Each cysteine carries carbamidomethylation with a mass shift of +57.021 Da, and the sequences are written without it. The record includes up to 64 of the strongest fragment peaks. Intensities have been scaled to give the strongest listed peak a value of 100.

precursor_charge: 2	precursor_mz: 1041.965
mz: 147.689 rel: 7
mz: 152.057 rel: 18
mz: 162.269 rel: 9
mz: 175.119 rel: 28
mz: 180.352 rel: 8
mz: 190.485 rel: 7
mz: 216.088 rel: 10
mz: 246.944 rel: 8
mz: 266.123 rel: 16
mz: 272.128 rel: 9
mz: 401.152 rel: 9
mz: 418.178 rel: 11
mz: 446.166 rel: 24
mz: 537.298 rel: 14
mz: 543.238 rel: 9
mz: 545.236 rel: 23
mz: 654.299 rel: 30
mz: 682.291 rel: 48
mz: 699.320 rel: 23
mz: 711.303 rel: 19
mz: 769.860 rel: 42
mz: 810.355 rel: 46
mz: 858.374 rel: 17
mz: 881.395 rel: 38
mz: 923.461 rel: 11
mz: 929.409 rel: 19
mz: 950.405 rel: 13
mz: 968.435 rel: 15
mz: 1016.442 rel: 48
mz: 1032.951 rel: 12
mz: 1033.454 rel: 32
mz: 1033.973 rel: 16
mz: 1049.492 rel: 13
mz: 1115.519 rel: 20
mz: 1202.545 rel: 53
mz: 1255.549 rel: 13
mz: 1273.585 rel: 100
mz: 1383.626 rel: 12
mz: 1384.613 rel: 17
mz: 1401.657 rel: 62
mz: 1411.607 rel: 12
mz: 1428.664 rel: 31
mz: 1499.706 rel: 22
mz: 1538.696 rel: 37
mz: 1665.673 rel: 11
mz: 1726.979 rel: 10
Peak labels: y1 = 175.119, y6 = 711.303, y7 = 858.374, y8 = 929.409, y9 = 1016.442, y10 = 1115.519, y11 = 1202.545, y12 = 1273.585, y13 = 1401.657, y14 = 1538.696, y14 2+ = 769.860, b4 = 446.166, b5 = 545.236, b6 = 682.291, b7 = 810.355, b8 = 881.395, b9 = 968.435, y12-H2O = 1255.549, y13-H2O = 1383.626, y13-NH3 = 1384.613, b9-H2O = 950.405, b10-H2O = 1049.492, a6 = 654.299, precursor-H2O 2+ = 1032.951, precursor-NH3 2+ = 1033.454, int(HQ) = 266.123
Peptide call: [-17.0265]-QGYNVHQASVSAFGSNYDR [0.99]
Elemental formula: C90H127N27O31 | Intensity explained: 76% | Bonds covered: 11 of 18 | Neutral mass: 2081.915 Da | Order not fixed by the main ion series: Q1-N4, G14-D18

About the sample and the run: In terms of species, the sample is from Staphylococcus aureus. Sample details: material: cytoplasmic proteins; method: label-free nanoLC-MS/MS. The protein sample was treated with trypsin for digestion.